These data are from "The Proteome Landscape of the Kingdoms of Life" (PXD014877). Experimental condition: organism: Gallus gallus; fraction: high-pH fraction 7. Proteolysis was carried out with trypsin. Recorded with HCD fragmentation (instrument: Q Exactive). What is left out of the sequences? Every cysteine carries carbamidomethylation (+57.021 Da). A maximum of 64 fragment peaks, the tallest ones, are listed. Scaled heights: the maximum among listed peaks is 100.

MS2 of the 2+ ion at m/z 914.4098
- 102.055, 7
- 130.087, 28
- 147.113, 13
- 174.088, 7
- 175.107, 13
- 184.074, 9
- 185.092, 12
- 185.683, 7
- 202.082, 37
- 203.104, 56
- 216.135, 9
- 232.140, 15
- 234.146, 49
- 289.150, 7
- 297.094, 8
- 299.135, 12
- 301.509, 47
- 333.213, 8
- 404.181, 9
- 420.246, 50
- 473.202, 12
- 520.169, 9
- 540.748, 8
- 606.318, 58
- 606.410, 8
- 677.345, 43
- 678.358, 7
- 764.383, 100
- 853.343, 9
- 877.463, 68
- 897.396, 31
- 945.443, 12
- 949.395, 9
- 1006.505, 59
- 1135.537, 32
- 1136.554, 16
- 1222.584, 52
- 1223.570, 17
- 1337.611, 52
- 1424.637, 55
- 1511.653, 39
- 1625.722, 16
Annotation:
m/z 102.055: E immonium
m/z 130.087: y1-NH3
m/z 147.113: y1
m/z 174.088: internal NS-CO
m/z 175.107: a2
m/z 184.074: internal NS-H2O
m/z 185.092: b2-H2O
m/z 202.082: internal NS
m/z 203.104: b2
m/z 216.135: y2-H2O
m/z 234.146: y2
m/z 289.150: a3
m/z 299.135: b3-H2O
m/z 333.213: y3
m/z 404.181: b4
m/z 420.246: y4
m/z 473.202: b5-H2O
m/z 606.318: y6
m/z 677.345: y7
m/z 764.383: y8
m/z 877.463: y9
m/z 1006.505: y10
m/z 1135.537: y11
m/z 1222.584: y12
m/z 1337.611: y13
m/z 1424.637: y14
m/z 1511.653: y15
m/z 1625.722: y16
Best hit: TTNSSDSEELSAGESVSK (99%)
Modified residues: none
Chemical formula: C71H118N20O36
Calculated mass: 1826.8018 Da
Precursor error: +1.8 ppm
Matched intensity: 82%
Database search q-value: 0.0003
Observed mass: 1826.805 Da
Residues whose order the peaks leave open: G13-E14